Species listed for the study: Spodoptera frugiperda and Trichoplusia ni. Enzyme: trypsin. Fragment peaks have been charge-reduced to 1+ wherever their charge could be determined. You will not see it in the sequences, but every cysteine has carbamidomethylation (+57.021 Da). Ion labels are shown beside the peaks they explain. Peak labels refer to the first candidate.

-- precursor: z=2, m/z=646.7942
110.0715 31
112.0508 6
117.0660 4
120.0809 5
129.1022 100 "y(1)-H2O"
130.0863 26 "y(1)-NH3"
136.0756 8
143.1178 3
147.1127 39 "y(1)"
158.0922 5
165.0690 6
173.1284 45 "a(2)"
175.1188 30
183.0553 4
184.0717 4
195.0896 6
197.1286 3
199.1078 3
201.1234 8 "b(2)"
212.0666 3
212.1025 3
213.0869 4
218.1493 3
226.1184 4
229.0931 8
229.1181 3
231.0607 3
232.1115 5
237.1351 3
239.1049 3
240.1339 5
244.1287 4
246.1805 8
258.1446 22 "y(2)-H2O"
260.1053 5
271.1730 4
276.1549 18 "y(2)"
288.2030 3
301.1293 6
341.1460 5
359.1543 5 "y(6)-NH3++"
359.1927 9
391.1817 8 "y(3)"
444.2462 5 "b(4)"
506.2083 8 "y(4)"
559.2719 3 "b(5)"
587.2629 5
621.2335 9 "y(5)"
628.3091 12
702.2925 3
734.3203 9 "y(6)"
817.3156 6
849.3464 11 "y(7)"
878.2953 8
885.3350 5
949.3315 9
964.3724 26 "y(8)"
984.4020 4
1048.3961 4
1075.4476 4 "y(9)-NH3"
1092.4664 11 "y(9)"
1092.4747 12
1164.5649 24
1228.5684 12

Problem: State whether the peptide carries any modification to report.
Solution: No, there is none to report.

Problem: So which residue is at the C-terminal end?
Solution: Lysine, K.

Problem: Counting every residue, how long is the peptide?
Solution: Peptide length = 11 residues.

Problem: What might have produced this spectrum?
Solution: {"SLKDDIDDDEK": "very high"}

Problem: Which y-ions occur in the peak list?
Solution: y1, y2, y3, y4, y5, y6, y7, y8 and y9.